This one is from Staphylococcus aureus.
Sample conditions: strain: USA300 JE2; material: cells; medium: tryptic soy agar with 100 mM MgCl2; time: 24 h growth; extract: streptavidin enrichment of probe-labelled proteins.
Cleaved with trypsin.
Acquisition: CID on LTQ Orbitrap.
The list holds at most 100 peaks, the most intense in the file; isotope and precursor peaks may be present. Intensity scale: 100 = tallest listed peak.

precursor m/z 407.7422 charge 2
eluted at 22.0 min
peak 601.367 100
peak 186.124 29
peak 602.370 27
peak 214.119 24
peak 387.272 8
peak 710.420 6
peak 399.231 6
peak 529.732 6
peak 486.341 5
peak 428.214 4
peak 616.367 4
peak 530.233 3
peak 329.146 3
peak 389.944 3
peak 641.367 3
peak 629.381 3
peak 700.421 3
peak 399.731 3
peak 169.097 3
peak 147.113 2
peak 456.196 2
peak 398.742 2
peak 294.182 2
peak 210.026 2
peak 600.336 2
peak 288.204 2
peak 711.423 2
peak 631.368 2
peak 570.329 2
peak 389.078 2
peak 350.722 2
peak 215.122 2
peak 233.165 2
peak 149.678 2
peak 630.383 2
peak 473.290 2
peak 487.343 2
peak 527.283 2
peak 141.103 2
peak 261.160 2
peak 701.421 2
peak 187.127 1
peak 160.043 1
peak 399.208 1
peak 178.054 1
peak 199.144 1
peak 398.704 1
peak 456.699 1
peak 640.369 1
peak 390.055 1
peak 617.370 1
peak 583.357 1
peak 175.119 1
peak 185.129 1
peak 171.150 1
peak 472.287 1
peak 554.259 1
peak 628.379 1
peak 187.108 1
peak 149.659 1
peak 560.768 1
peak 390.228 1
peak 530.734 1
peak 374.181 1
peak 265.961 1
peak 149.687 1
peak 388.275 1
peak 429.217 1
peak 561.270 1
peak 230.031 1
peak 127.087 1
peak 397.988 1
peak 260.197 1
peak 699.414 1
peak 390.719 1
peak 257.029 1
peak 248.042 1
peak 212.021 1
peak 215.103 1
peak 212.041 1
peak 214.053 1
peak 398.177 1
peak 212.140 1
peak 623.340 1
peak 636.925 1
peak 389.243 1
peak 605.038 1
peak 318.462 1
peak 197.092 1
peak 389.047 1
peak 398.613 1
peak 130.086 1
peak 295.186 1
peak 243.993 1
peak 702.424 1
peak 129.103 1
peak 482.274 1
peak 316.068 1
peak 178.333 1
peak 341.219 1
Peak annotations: y1 (175.119), y2 (288.204), y3 (387.272), y4 (486.341), y5 (601.367), y6^2 (350.722), b2 (214.119), b3 (329.146), b4 (428.214), b5 (527.283), b6 (640.369), y5-H2O (583.357), b2-NH3 (197.092), b6-NH3 (623.340), a2 (186.124), p-H2O^2 (398.742), p-NH3^2 (399.231), int. VV-CO (171.150), int. VD-CO (187.108), int. VV (199.144), int. VD (215.103), a2 isotope (187.127), b2 isotope (215.122), y3 isotope (388.275), p-NH3^2 isotope (399.731), b4 isotope (429.217), y4 isotope (487.343), y5 isotope (602.370)
Call: NVDVVLR (prob. 99%)
PTMs: none | Calculated mass: 813.4709 Da | Intensity explained: 70% | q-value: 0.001 | Precursor neutral mass: 813.470 Da